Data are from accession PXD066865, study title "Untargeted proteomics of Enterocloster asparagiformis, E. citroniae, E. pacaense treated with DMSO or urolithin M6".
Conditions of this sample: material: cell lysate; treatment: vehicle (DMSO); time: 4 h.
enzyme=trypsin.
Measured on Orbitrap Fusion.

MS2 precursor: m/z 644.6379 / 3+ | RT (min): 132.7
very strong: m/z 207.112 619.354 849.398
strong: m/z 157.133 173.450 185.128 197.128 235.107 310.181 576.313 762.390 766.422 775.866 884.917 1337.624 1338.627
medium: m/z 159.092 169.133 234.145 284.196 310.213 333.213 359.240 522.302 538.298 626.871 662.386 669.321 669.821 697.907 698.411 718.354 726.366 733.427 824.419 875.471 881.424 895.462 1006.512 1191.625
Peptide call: YAFDDEGKMLWGWVSK
ID confidence: very high
Mods: none
Elemental formula: C91H126N20O25S
Precursor error: -0.3 ppm
Backbone bonds with an ion: 11 of 15
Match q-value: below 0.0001
Organism: Enterocloster citroniae
Measured neutral mass: 1930.892 Da
Interpreted peaks:
  159.09 imm W
  207.11 a2+
  234.15 y2+
  235.11 b2+
  333.21 y3+
  576.31 y5+
  718.35 y12++
  762.39 y6+
  775.87 y13++
  849.40 y14++
  875.47 y7+
  884.92 y15++
  1006.51 y8+
  1191.63 y10+